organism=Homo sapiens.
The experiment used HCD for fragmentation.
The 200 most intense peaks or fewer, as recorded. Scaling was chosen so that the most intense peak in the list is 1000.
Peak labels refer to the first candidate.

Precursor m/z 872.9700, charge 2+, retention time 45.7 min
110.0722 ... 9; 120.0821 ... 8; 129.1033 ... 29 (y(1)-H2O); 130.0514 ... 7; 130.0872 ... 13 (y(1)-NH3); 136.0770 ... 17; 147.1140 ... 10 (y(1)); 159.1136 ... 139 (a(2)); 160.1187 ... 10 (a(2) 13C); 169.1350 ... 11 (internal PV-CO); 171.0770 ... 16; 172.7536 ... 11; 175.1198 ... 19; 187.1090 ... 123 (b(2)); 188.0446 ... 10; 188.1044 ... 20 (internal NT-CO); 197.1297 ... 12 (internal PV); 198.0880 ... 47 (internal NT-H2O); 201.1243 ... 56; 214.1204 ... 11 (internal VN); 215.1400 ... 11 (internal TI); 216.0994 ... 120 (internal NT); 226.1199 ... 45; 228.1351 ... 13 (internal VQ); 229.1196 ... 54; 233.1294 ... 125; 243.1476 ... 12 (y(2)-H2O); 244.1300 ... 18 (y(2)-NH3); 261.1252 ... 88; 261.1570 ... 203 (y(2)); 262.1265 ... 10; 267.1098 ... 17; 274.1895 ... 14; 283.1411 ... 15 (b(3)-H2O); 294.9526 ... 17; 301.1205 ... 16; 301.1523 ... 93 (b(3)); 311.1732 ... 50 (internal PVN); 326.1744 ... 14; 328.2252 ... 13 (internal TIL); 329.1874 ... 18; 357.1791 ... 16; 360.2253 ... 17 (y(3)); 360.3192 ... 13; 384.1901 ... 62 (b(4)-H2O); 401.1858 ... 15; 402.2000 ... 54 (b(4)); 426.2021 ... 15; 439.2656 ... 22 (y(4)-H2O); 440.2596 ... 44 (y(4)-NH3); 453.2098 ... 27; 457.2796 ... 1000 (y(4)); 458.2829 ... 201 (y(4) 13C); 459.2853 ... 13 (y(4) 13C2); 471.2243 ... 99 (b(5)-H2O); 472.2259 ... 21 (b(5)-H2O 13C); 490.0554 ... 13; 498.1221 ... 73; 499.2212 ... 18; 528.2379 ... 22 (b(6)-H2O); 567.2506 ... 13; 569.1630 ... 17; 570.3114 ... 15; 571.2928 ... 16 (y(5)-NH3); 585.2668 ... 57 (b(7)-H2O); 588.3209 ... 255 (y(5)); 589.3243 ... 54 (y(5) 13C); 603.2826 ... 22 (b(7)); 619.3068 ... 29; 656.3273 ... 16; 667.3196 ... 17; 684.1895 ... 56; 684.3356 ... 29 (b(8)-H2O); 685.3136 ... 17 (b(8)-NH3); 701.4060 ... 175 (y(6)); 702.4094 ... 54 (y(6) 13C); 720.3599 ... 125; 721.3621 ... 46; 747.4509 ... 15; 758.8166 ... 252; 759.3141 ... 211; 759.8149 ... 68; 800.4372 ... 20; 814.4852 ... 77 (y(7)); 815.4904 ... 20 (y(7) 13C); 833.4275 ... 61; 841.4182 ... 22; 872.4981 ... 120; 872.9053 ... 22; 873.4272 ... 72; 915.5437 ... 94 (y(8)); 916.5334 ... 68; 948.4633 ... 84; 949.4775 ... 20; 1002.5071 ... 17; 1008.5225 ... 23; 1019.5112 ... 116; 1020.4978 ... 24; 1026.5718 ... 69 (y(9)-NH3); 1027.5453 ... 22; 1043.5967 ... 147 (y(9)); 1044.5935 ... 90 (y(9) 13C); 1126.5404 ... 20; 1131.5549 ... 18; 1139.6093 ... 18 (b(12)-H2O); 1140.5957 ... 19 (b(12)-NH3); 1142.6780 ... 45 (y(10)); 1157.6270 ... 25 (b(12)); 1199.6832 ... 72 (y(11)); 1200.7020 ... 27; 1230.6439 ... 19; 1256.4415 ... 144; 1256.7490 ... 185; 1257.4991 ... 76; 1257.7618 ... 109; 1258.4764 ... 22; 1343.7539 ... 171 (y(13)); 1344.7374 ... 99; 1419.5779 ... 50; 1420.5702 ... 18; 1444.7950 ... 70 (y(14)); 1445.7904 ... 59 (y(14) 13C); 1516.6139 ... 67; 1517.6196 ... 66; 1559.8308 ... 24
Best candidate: SVNTSGGVQTILMPVNK
Reliability: 99%
PTMs: none; Elemental formula: C74H129N21O25S; Calculated mass: 1743.9189 Da; Matched intensity: 56%; Bond coverage: 14 of 16; Neutral mass: 1743.925 Da; Residues whose order the peaks leave open: S1-V2, S5-G6